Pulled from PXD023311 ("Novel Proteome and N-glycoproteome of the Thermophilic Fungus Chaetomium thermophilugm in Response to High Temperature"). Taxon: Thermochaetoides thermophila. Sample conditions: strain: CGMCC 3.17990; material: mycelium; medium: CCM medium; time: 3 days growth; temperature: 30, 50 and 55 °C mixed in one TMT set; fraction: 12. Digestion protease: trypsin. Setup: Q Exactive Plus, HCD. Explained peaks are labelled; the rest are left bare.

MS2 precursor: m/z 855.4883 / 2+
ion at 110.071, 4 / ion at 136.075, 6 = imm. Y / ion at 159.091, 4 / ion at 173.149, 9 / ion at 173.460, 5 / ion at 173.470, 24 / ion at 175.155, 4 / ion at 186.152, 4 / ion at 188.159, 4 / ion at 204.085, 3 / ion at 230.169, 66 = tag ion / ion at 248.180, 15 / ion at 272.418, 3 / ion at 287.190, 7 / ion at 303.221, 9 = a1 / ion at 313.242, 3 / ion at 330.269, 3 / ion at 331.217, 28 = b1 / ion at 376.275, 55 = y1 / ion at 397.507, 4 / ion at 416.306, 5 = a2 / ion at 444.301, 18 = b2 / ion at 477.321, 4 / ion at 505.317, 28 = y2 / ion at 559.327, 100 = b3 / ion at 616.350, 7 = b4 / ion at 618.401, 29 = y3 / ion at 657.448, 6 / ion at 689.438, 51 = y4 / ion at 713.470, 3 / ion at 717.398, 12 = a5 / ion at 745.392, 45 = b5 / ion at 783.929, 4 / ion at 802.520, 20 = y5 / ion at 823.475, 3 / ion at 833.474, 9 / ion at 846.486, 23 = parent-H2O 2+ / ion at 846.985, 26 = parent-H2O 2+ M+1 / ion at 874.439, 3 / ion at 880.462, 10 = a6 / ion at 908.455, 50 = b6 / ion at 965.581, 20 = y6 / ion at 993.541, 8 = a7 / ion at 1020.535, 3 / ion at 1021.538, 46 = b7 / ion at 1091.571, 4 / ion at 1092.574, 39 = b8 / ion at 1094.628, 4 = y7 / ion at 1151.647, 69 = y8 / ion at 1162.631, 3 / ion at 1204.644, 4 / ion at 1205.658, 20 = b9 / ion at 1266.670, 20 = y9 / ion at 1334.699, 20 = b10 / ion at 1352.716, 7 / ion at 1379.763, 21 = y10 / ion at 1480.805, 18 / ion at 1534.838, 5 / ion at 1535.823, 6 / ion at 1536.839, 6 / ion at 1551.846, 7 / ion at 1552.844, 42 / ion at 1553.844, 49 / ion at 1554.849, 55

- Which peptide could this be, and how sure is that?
  [+229.1629]-TLN[+0.9840]GEYIALEK[+229.1629]
Match confidence: high